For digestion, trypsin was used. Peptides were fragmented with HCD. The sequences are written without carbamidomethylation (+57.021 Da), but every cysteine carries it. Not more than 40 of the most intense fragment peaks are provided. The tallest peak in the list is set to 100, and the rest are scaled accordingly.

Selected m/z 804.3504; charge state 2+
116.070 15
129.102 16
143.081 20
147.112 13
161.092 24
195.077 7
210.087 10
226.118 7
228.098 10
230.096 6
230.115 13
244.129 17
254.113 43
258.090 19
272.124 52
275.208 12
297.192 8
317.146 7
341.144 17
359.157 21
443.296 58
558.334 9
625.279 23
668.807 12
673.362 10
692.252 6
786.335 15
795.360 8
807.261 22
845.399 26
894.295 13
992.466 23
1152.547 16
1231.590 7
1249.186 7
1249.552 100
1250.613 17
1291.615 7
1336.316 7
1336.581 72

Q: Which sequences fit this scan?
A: [Acetyl]-TQSPCFGDDDPAKK
Confidence in the match: 99%

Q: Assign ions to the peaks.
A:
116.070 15 a(1)
129.102 16 y(1)-H2O
143.081 20 n/a
147.112 13 y(1)
161.092 24 n/a
195.077 7 n/a
210.087 10 n/a
226.118 7 n/a
228.098 10 n/a
230.096 6 internal-PC-CO
230.115 13 n/a
244.129 17 a(2)
254.113 43 b(2)-H2O
258.090 19 internal-PC
272.124 52 b(2)
275.208 12 y(2)
297.192 8 internal-PAK
317.146 7 n/a
341.144 17 b(3)-H2O
359.157 21 b(3)
443.296 58 y(4)
558.334 9 n/a
625.279 23 y(11)++
668.807 12 n/a
673.362 10 n/a
692.252 6 n/a
786.335 15 n/a
795.360 8 n/a
807.261 22 n/a
845.399 26 y(8)
894.295 13 n/a
992.466 23 y(9)
1152.547 16 n/a
1231.590 7 n/a
1249.186 7 n/a
1249.552 100 y(11)
1250.613 17 n/a
1291.615 7 n/a
1336.316 7 n/a
1336.581 72 y(12)

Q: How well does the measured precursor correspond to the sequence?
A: Calculation gives m/z 804.3539, hence an error of -4.4 ppm.

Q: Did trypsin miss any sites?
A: The enzyme failed to cut after K13, giving a count of 1.

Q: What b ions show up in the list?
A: b2 and b3.